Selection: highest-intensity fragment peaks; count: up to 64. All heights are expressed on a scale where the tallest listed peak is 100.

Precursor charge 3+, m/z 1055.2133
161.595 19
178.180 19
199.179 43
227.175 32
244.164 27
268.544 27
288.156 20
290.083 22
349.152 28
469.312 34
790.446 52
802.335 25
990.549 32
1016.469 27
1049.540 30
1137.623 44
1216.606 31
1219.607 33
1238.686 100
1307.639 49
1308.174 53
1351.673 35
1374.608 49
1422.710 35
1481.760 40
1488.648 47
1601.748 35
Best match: ILLDQGQTHSVETPYGSVTFTVYGTPKPK
Estimated confidence: 0.90
Lower-ranked matches: none in contention
PTMs: none | Molecular formula: C144H223N35O45 | Theoretical neutral mass: 3162.6237 Da | Mass error: -1.8 ppm | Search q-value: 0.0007 | Protein match: Protein NDRG2 (NDRG2, Q9UN36)
Explained peaks:
199.179 → a2+
227.175 → b2+
244.164 → y2+
288.156 → internal-SVT
469.312 → y4+
790.446 → y7+
990.549 → y9+
1049.540 → precursor-NH3+++
1137.623 → y10+
1238.686 → y11+
1422.710 → b13+

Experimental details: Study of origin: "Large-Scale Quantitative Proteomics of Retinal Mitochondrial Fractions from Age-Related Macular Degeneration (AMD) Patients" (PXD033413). Organism(s): Homo sapiens. The peptides come from proteins digested with trypsin. The data come from Orbitrap Fusion Lumos.